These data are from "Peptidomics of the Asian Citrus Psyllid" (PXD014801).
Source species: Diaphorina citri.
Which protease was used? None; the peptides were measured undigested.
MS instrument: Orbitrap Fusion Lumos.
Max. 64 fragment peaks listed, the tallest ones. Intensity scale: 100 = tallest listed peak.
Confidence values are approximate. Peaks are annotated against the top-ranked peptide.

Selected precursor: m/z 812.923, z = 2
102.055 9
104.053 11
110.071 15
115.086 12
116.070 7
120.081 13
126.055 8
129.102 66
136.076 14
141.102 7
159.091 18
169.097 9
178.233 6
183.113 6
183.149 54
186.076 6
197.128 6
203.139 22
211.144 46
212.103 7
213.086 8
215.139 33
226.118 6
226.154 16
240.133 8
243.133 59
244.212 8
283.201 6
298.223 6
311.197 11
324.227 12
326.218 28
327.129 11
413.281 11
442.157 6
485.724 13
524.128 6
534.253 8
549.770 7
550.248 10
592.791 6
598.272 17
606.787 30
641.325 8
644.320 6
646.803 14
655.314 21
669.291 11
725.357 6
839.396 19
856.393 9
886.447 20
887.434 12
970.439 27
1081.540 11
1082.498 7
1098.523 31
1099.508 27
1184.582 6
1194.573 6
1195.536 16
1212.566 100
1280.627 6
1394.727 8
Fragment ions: 102.055 = E immonium, 104.053 = M immonium, 203.139 = y2+, 215.139 = a2+, 243.133 = b2+, 324.227 = int(PLL), 327.129 = int(PDN), 442.157 = int(DPDN), 549.770 = b10++, 598.272 = b11-NH3++, 606.787 = b11++, 646.803 = b12-NH3++, 655.314 = b12++, 886.447 = b8+, 1098.523 = b10+, 1195.536 = b11-NH3+, 1212.566 = b11+
Top hit: LEMGLARDPDNPLLA
Probability correct: 90%
Other contenders: -
Modifications: none
Chemical formula: C70H117N19O23S
Monoisotopic mass: 1623.8290 Da
Matched intensity: 40%
Bonds covered: 6 of 14
Residues whose order the peaks leave open: L1-E2, M3-D8, P9-D10, L14-A15